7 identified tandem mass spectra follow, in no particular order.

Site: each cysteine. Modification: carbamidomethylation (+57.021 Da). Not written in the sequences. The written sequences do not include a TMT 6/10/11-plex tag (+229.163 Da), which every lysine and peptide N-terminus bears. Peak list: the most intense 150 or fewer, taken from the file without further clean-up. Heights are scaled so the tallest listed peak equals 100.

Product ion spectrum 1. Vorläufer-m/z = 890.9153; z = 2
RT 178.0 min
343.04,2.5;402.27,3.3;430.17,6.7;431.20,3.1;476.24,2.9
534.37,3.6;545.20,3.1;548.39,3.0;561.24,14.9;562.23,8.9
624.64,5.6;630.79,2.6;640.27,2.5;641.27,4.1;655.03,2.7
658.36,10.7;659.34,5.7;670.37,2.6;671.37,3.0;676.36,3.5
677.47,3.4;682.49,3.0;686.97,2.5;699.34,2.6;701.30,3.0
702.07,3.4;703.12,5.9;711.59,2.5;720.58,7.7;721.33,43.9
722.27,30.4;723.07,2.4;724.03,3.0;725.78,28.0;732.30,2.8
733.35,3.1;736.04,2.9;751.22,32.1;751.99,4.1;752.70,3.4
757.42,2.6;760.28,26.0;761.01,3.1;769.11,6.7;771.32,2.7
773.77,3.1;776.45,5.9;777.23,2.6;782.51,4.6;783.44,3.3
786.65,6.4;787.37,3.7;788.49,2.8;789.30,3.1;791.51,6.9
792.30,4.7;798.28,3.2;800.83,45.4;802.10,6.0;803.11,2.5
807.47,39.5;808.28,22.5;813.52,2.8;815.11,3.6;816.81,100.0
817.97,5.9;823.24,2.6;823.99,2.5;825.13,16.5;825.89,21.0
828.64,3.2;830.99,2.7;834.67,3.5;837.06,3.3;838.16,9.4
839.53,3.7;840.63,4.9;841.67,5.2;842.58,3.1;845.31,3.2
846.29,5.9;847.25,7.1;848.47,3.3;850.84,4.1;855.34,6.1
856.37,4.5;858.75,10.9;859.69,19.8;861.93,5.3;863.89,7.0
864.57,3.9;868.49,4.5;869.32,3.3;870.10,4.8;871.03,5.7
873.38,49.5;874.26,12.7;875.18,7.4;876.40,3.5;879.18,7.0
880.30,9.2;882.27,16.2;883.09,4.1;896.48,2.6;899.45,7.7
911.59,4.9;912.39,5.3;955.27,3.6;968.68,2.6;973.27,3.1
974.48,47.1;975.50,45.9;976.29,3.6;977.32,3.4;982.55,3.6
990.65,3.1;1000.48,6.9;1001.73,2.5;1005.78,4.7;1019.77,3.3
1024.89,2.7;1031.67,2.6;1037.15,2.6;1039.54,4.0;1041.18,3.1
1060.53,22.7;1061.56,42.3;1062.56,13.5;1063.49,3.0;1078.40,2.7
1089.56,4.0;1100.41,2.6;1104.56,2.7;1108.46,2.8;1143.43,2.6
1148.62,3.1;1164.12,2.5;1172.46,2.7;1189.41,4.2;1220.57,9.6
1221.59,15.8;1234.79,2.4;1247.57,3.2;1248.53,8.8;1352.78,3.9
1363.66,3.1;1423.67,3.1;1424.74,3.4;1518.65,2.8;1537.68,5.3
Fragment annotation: y5 = 534.37 | y8 = 807.47 | y11 = 1060.53 | y12 = 1220.57 | b2 = 430.17 | b3 = 561.24 | b4 = 721.33 | b7 = 974.48 | b8 = 1061.56 | b10 = 1247.57 | b13-H2O = 1518.65 | precursor-H2O^2 = 882.27 | y8 M+1 = 808.28 | b8 M+1 = 1062.56
Proposed peptide: EAMCPGVSGEDSSLL - 0.99
Measured neutral mass: 1779.816 Da

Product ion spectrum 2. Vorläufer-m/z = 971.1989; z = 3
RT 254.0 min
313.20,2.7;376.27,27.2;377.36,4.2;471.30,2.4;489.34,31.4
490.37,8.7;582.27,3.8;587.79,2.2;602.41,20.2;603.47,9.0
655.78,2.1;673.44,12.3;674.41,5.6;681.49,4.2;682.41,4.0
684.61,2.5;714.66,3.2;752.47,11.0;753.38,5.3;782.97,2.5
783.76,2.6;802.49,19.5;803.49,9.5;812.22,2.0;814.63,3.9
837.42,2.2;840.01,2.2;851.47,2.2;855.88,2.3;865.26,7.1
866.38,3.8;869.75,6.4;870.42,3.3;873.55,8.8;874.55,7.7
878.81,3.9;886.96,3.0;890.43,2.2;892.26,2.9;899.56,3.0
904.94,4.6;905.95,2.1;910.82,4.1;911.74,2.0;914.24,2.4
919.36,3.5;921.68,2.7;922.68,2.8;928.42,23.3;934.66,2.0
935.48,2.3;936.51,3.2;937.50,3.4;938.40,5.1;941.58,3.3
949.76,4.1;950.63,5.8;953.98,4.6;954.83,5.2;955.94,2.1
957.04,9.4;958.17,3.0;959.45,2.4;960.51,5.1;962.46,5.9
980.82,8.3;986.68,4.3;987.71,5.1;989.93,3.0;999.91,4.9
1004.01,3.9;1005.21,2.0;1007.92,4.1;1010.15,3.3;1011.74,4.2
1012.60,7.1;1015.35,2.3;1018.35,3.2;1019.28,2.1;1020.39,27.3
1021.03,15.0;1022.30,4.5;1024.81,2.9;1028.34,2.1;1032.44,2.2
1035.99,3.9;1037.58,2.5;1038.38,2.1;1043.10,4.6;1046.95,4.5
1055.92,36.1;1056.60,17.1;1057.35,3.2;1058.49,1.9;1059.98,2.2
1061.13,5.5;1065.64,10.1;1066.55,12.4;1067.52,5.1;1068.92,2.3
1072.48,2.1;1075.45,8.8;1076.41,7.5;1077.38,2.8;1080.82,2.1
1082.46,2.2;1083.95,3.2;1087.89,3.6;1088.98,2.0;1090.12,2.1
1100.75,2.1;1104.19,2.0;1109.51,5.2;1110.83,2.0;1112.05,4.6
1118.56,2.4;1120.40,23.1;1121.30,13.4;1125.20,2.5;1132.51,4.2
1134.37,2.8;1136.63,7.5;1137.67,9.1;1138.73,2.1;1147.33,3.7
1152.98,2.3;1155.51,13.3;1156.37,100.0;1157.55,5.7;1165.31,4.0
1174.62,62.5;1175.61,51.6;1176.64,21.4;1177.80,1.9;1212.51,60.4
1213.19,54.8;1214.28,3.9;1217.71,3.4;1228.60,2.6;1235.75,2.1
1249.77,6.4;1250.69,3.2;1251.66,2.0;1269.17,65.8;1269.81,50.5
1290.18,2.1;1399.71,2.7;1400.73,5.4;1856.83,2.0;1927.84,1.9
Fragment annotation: y1 = 376.27 | y2 = 489.34 | y3 = 602.41 | y4 = 673.44 | y5 = 802.49 | y6 = 873.55 | y7 = 986.68 | b8 = 1075.45 | b9 = 1174.62 | b12 = 1399.71 | b17^2 = 928.42 | b19^2 = 1020.39 | b20^2 = 1055.92 | b21^2 = 1120.40 | b22^2 = 1155.51 | b23^2 = 1212.51 | y2-H2O = 471.30 | y1 M+1 = 377.36 | y2 M+1 = 490.37 | y3 M+1 = 603.47 | y4 M+1 = 674.41 | y5 M+1 = 803.49 | b8 M+1 = 1076.41 | b9 M+1 = 1175.61
Proposed peptide: N[Deamidated]AIDDGCVVPGAGAVEVALAEALIK - 0.90
Measured neutral mass: 2910.575 Da

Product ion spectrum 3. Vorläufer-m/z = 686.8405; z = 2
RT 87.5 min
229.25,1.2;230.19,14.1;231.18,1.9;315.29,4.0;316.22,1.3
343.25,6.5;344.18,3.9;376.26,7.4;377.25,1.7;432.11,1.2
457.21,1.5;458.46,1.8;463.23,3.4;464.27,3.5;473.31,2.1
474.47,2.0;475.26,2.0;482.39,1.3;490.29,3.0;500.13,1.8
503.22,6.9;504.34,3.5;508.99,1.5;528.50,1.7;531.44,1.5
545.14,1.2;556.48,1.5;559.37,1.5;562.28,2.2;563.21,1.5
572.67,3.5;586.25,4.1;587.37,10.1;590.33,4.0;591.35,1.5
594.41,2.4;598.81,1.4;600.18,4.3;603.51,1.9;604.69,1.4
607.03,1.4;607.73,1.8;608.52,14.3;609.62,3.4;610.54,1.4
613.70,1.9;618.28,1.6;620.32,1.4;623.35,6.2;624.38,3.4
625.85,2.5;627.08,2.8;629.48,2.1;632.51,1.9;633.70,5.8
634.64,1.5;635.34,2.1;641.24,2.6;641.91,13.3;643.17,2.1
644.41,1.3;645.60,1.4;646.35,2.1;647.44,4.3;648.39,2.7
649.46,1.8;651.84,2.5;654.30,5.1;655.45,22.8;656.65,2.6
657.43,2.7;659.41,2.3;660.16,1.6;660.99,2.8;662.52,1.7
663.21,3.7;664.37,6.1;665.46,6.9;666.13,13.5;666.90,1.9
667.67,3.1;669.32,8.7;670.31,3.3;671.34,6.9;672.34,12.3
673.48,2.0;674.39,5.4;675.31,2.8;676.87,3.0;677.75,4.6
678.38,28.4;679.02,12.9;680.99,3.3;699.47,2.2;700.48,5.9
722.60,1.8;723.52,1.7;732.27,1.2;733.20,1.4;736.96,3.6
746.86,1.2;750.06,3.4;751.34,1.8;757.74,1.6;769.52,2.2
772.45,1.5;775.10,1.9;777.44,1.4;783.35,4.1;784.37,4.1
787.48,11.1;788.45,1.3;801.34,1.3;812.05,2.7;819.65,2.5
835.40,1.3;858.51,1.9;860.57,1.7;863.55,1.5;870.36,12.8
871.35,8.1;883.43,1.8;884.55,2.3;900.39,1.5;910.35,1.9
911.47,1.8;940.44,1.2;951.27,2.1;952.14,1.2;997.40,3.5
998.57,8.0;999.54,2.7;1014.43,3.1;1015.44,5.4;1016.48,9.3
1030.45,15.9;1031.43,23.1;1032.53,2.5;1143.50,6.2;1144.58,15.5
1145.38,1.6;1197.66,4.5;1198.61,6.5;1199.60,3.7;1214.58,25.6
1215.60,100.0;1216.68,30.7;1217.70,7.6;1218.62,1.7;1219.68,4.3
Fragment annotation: y1 = 376.26 | y2 = 463.23 | y3 = 623.35 | y4 = 783.35 | y5 = 870.36 | y6 = 1030.45 | b1 = 343.25 | b2 = 503.22 | b3 = 590.33 | b6 = 997.40 | a1 = 315.29 | a2 = 475.26 | a3 = 562.28 | y1 M+1 = 377.25 | b3 M+1 = 591.35 | y5 M+1 = 871.35
Proposed peptide: LCSCCSK - 0.85; alternatively something else - 0.15
Measured neutral mass: 1371.666 Da

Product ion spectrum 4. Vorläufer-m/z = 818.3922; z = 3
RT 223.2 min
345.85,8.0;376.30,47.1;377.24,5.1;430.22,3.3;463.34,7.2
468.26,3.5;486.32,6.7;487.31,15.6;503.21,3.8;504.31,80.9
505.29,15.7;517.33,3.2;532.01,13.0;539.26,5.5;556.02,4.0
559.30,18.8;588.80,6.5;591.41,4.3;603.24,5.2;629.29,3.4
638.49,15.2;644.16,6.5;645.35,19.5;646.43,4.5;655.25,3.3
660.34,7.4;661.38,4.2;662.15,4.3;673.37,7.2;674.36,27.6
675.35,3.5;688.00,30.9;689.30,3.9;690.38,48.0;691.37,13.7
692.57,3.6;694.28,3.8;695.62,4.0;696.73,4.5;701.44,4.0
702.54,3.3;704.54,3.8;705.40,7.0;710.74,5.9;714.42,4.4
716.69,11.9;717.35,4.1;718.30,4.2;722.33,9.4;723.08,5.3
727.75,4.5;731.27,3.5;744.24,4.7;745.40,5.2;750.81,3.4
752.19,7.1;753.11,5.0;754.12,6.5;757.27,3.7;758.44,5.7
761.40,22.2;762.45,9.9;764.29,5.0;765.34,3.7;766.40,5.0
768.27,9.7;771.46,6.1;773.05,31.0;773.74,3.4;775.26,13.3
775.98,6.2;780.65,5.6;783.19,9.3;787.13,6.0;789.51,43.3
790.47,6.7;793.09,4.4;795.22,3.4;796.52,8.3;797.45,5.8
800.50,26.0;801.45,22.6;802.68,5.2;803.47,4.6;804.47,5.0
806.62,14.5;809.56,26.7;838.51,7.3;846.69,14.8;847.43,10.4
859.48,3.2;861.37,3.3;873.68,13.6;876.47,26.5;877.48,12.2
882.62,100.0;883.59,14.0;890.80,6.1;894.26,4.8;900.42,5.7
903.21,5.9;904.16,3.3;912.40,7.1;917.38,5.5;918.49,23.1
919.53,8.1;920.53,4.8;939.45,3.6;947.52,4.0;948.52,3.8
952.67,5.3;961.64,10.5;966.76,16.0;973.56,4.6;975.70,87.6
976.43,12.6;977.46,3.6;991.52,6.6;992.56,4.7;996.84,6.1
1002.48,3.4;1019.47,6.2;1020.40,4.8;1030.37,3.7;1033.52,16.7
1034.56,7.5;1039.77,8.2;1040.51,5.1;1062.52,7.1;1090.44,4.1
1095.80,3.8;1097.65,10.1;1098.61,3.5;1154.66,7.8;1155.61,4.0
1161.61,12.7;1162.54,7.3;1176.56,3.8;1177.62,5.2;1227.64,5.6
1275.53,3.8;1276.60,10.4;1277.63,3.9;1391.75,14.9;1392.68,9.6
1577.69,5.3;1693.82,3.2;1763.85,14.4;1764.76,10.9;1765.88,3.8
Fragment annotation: y1 = 376.30 | y2 = 504.31 | y3 = 690.38 | y4 = 761.40 | y5 = 876.47 | y6 = 1062.52 | y6^2 = 532.01 | y7 = 1177.62 | y10^2 = 768.27 | b2 = 430.22 | b3 = 559.30 | b4 = 674.36 | b5 = 771.46 | b6 = 918.49 | b7 = 1033.52 | b8 = 1161.61 | b9 = 1276.60 | b10 = 1391.75 | b11 = 1577.69 | b11^2 = 789.51 | b12^2 = 846.69 | b13 = 1763.85 | b13^2 = 882.62 | b14^2 = 975.70 | b15^2 = 1039.77 | y2-H2O = 486.32 | y2-NH3 = 487.31 | y3-NH3 = 673.37 | y5-NH3 = 859.48 | b6-H2O = 900.42 | y1 M+1 = 377.24 | y2 M+1 = 505.29 | b4 M+1 = 675.35 | y3 M+1 = 691.37 | y4 M+1 = 762.45 | y5 M+1 = 877.48 | b6 M+1 = 919.53 | b7 M+1 = 1034.56 | b8 M+1 = 1162.54 | b9 M+1 = 1277.63 | b10 M+1 = 1392.68 | b13 M+1 = 1764.76
Proposed peptide: SIEDPFDQDDWDAWQK - 0.99
Measured neutral mass: 2452.155 Da

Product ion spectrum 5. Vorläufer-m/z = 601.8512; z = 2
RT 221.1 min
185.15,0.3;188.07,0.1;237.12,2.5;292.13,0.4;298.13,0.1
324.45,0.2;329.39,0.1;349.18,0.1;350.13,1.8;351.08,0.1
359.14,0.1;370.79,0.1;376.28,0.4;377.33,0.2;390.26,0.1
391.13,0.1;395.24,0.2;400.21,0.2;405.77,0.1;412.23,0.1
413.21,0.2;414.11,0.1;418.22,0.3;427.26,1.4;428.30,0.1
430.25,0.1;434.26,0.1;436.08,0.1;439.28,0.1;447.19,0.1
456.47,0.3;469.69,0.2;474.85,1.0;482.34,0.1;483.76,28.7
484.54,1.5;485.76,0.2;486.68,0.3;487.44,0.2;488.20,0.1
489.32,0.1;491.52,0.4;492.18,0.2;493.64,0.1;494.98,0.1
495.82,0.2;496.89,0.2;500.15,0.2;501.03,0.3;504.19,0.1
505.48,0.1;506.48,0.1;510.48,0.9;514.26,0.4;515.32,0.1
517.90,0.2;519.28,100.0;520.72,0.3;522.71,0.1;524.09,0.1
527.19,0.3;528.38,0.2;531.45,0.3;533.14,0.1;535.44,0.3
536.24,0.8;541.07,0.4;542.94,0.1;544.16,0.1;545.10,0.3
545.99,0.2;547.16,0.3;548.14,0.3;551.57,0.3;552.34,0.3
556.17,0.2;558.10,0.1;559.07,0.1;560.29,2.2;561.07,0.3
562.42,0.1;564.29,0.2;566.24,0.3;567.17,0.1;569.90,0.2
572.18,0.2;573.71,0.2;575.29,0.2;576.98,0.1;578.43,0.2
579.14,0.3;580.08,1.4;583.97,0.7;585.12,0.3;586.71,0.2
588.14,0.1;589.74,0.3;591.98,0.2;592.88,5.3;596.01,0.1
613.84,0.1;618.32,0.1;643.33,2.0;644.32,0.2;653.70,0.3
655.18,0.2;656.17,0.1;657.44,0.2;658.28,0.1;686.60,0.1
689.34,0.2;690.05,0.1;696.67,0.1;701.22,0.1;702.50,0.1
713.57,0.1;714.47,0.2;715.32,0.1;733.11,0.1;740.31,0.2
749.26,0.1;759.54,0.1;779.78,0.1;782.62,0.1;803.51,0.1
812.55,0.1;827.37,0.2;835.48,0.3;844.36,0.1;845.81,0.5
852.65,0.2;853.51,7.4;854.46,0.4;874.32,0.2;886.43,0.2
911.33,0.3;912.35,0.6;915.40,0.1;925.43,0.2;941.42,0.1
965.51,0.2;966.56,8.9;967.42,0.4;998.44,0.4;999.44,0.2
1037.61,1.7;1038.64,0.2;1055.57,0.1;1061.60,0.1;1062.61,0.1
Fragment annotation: y2 = 237.12 | y5 = 560.29 | b4 = 643.33 | b6 = 853.51 | b7 = 966.56 | b7^2 = 483.76 | precursor-H2O^2 = 592.88 | b4 M+1 = 644.32 | b6 M+1 = 854.46 | b7 M+1 = 967.42
Proposed peptide: VANEPILAF - 0.90
Measured neutral mass: 1201.688 Da

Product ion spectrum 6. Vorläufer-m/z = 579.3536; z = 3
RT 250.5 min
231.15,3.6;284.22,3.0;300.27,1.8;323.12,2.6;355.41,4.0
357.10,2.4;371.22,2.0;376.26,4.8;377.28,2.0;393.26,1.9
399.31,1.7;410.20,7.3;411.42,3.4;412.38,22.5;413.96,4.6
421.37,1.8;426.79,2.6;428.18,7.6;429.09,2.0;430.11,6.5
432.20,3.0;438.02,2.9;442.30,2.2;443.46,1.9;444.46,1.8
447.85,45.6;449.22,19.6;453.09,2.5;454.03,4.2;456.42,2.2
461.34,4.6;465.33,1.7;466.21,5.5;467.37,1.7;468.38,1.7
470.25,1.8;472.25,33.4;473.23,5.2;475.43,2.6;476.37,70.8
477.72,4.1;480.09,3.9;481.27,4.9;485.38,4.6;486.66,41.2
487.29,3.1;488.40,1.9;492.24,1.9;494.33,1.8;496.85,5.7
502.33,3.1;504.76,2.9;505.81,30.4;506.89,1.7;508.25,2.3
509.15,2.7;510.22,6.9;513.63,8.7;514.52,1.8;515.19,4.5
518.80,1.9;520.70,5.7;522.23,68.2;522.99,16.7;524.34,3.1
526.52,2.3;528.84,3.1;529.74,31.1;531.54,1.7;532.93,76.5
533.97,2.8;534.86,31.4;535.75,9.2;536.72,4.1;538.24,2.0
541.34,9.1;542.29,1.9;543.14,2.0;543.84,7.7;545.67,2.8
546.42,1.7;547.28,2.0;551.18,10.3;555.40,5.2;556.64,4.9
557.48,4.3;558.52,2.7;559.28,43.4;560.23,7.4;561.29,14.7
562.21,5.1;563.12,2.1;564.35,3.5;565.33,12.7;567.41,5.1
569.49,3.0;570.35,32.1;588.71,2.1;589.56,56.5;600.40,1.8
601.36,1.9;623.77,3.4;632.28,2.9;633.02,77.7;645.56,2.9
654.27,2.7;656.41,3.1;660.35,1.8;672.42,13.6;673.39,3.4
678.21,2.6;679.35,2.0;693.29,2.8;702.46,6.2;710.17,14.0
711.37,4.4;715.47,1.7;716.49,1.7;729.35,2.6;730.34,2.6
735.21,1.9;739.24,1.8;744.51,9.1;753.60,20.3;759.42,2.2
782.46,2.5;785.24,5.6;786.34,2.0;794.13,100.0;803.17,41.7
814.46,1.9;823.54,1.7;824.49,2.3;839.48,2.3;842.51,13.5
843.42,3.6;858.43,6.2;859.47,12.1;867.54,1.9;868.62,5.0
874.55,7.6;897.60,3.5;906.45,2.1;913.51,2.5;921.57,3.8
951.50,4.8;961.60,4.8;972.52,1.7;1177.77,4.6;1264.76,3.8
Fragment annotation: y2 = 231.15 | y5 = 472.25 | y6 = 559.28 | y7 = 672.42 | y9 = 842.51 | y10 = 913.51 | b3 = 485.38 | b6^2 = 412.38 | b7^2 = 447.85 | b8 = 951.50 | b8^2 = 476.37 | b9^2 = 532.93 | b10 = 1177.77 | b10^2 = 589.56 | b11 = 1264.76 | b11^2 = 633.02 | b13^2 = 710.17 | b14^2 = 753.60 | b15^2 = 803.17 | y6-H2O = 541.34 | b4-H2O = 564.35 | b4-NH3 = 565.33 | b14-H2O^2 = 744.51 | b15-H2O^2 = 794.13 | y5 M+1 = 473.23 | y6-H2O M+1 = 542.29 | y6 M+1 = 560.23 | y7 M+1 = 673.39 | y9 M+1 = 843.42
Proposed peptide: ALAPQLAGLLSPGSVL - 0.90
Measured neutral mass: 1735.039 Da

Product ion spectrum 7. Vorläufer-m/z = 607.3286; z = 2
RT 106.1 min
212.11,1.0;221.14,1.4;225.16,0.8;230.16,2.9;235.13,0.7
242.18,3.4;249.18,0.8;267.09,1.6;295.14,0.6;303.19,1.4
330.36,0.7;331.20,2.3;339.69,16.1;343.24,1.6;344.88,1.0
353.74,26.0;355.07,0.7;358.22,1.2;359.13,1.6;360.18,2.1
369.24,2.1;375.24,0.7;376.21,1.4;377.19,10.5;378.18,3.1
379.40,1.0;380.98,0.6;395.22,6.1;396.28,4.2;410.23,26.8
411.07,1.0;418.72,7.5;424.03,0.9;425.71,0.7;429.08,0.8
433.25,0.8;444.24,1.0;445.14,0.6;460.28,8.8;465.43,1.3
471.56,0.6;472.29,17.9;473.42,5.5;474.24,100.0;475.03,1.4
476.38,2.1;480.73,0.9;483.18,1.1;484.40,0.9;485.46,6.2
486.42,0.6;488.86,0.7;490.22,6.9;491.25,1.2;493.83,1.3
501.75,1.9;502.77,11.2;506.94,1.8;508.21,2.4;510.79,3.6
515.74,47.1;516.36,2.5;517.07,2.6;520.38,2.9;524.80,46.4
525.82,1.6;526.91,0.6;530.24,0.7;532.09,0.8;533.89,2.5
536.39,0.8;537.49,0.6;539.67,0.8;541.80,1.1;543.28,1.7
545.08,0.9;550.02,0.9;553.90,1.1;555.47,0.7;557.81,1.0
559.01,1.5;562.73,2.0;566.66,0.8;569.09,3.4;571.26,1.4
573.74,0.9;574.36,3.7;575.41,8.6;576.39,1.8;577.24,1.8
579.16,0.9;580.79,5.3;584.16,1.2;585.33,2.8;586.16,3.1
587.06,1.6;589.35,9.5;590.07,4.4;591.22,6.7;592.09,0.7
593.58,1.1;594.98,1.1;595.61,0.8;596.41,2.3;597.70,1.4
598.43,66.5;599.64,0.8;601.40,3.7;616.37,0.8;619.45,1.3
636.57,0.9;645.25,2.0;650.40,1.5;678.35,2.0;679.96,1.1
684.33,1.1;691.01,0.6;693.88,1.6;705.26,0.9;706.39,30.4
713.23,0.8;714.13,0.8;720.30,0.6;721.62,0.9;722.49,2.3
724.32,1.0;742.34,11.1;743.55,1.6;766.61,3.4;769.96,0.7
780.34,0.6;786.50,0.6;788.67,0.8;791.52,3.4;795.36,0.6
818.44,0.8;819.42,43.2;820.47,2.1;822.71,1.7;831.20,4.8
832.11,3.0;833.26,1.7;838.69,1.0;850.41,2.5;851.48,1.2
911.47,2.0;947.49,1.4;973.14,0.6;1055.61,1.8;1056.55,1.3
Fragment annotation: y3 = 395.22 | y4 = 508.21 | y6 = 742.34 | b3 = 472.29 | b5 = 706.39 | b5^2 = 353.74 | b6 = 819.42 | b6^2 = 410.23 | b7^2 = 474.24 | b8^2 = 524.80 | y3-H2O = 377.19 | y4-H2O = 490.22 | a6 = 791.52 | precursor-H2O^2 = 598.43 | b3 M+1 = 473.42 | y4-H2O M+1 = 491.25 | b6 M+1 = 820.47
Proposed peptide: GANPHLQTF - 0.99
Measured neutral mass: 1212.643 Da

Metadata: The biological material was derived from Rattus norvegicus. Liver homogenised, or plasma depleted of six abundant proteins; SDS denaturation, TCEP/iodoacetamide, acetone precipitation, trypsin/LysC digest, TMT labelling, high-pH reversed-phase fractionation into 8 fractions; nanoLC C18 75 cm, Orbitrap Fusion Lumos SPS-MS3. Sample conditions: strain: Han Wistar (RjHan:WI); time: 12 weeks on diet; diet: CDAA and CSAA animals mixed in one TMT plex. Digestion: trypsin. The spectra come from Orbitrap Fusion Lumos, and fragmentation was by CID. Fragment m/z values are accurate only to about 0.5.